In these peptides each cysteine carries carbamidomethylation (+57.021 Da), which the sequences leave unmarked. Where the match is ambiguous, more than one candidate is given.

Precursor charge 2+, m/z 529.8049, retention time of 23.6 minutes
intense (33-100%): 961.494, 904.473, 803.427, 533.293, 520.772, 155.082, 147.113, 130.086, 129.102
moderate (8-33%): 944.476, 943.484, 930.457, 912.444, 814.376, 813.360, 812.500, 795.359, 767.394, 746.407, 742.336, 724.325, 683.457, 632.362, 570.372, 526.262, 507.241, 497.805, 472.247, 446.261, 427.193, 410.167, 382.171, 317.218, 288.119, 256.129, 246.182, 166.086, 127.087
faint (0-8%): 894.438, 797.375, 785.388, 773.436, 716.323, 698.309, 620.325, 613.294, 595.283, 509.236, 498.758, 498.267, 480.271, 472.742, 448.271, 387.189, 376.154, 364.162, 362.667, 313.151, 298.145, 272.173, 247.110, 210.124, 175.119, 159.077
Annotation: 175.119: y1, 247.110: b2, 272.173: y2, 376.154: b3, 448.271: y8-CH4SO++, 480.271: y8++, 497.805: parent-CH4SO++, 570.372: y5, 683.457: y6, 812.500: y7
Best candidate: VM[Oxidation]EIGLKPR, probability 90%
Mods: oxidation on M2 | Theoretical neutral mass: 1057.5954 Da | Bonds covered: 6 of 8 | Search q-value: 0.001
Likely co-fragmented peptide: KYFITGSDK, 2+, precursor 529.78. Ions: 147.113: y1, 507.241: y5, 620.325: y6, 767.394: y7, 912.444: b8, 930.457: y8

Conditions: Recorded for this sample: organism: Metallosphaera javensis; material: whole cells; treatment: none (host monoculture). Protease for the digest: trypsin. Tandem mass spectra were obtained on Orbitrap Exploris 480 by means of HCD fragmentation.